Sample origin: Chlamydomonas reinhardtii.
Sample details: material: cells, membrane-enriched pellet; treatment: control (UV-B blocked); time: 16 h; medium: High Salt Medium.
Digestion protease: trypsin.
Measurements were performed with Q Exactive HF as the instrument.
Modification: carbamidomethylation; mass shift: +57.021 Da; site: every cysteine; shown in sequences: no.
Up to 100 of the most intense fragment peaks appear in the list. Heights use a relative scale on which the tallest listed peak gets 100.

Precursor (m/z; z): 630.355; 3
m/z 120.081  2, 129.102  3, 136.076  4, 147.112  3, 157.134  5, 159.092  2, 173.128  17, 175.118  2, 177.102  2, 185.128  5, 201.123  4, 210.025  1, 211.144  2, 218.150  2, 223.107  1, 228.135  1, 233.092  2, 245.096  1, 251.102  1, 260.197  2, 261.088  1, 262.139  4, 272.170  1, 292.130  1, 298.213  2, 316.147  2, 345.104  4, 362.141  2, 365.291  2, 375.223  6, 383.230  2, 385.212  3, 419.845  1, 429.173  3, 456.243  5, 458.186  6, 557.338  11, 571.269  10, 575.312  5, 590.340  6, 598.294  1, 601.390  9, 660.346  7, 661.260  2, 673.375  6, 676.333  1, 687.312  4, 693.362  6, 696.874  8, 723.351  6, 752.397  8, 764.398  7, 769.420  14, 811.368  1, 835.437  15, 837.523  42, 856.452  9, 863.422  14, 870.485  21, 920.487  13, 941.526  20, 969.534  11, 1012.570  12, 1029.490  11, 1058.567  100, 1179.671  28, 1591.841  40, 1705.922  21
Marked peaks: 147.112 y1 +K; 218.150 y2 +A; 660.346 y6; 870.485 y8 +PI; 941.526 y9 +A; 1012.570 y10 +A; 575.312 y11^2+ +H; 696.874 y14^2+ +ATA; 1591.841 y16 +AQ; 185.128 b2 +AL; 298.213 b3 +L; 129.102 y1-H2O; 201.123 y2-NH3; 752.397 y15-NH3^2+; 157.134 a2
Best hit: ALLAQATAHAAPIVDEVAK
Confidence: secure, 99%
Molecular formula: C84H141N23O26
Bond coverage: 10 of 18
Neutral mass: 1888.043 Da
Order not shown by the fragments: A1-L2, A4-Q5, A6-A8, P12-I13, V14-V17